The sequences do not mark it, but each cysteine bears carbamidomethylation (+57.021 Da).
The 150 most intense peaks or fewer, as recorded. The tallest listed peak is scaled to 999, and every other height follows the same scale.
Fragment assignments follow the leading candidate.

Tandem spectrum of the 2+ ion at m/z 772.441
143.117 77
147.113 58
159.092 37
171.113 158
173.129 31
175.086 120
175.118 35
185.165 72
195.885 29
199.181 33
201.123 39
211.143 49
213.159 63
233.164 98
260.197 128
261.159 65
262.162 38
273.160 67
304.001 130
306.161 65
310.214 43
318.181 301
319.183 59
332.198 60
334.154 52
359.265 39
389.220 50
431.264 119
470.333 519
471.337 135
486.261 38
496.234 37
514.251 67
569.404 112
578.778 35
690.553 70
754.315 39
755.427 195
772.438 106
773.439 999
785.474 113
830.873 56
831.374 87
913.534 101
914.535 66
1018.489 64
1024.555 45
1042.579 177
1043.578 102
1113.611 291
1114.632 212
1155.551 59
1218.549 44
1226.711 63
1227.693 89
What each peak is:
m/z 147.113: y1+ +K
m/z 260.197: y2+ +L
m/z 470.333: y4+ +PI
m/z 569.404: y5+ +V
m/z 785.474: y7+ +TD
m/z 913.534: y8+ +Q
m/z 1042.579: y9+ +E
m/z 1113.611: y10+ +A
m/z 1226.711: y11+ +L
m/z 171.113: b2+ +AV
m/z 318.181: b3+ +F
m/z 431.264: b4+ +L
m/z 1024.555: y9-H2O+
m/z 143.117: a2+
m/z 772.438: parent++
m/z 211.143: PI internal
m/z 233.164: FL-CO internal
m/z 261.159: FL internal
m/z 310.214: VPI internal
m/z 332.198: FLA internal
m/z 319.183: b3+ iso1
m/z 471.337: y4+ iso1
m/z 914.535: y8+ iso1
m/z 1043.578: y9+ iso1
Candidate sequences: {"AVFLAEQTDVPILK": 0.99}
Formula: C72H118N16O21
Calculated mass: 1542.8657 Da
Cleavages seen: 10 of 13
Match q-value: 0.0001
Source protein: Sodium/potassium-transporting ATPase subunit alpha-1b isoform X1 (atp1a1b, A0AC58GEZ4)
Species: Danio rerio
Order not fixed by the main ion series: A1-V2, T8-D9, P11-I12

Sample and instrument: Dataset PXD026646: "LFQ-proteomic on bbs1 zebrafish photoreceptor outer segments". Source species: Danio rerio. Recorded for this sample: material: photoreceptor outer segments (retina); genotype: bbs1 knockout; time: adult, 5 months; extract: sucrose gradient enriched outer segments. Digested with trypsin. The instrument was Q Exactive HF, and the fragmentation method was HCD.